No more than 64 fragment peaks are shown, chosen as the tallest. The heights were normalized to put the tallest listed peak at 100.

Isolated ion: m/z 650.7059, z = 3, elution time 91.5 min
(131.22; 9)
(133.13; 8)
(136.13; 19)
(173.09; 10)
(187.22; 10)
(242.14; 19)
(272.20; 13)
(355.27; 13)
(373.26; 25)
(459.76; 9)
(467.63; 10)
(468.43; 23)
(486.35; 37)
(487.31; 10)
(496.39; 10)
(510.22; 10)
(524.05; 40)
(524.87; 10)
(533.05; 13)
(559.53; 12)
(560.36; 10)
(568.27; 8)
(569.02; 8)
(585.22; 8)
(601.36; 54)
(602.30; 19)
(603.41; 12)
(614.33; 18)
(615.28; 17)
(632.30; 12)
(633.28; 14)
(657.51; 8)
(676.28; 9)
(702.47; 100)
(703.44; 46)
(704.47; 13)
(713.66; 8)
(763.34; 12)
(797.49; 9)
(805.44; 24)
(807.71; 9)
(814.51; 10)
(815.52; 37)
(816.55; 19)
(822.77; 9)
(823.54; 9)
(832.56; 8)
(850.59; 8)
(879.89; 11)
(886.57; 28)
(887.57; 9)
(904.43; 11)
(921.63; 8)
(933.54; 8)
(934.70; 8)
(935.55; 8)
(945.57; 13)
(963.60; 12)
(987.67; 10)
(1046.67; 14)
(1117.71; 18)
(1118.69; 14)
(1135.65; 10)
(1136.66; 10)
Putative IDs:
1. LQLIHASSLTALTDITPR | almost certain, 99%
PTMs: none; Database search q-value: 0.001; Neutral mass: 1949.096 Da
Interpreted peaks: [(187.22, "y3++"), (242.14, "b2"), (272.20, "y2"), (355.27, "b3"), (373.26, "y3"), (468.43, "b4"), (486.35, "y4"), (487.31, "y4 isotope"), (524.05, "b10-H2O++"), (533.05, "b10++"), (559.53, "b11-H2O++"), (568.27, "b11++"), (585.22, "y11-H2O++"), (601.36, "y5"), (602.30, "y5 isotope"), (702.47, "y6"), (703.44, "y6 isotope"), (763.34, "b7"), (797.49, "y7-H2O"), (815.52, "y7"), (816.55, "y7 isotope"), (832.56, "b8-H2O"), (850.59, "b8"), (886.57, "y8"), (887.57, "y8 isotope"), (945.57, "b9-H2O"), (963.60, "b9"), (987.67, "y9"), (1046.67, "b10-H2O"), (1117.71, "b11-H2O"), (1118.69, "b11-H2O isotope"), (1135.65, "b11")]

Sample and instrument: The peptides result from digestion with trypsin. How were the spectra acquired? On Orbitrap Fusion, using HCD. Fragment tolerance: 0.5 m/z.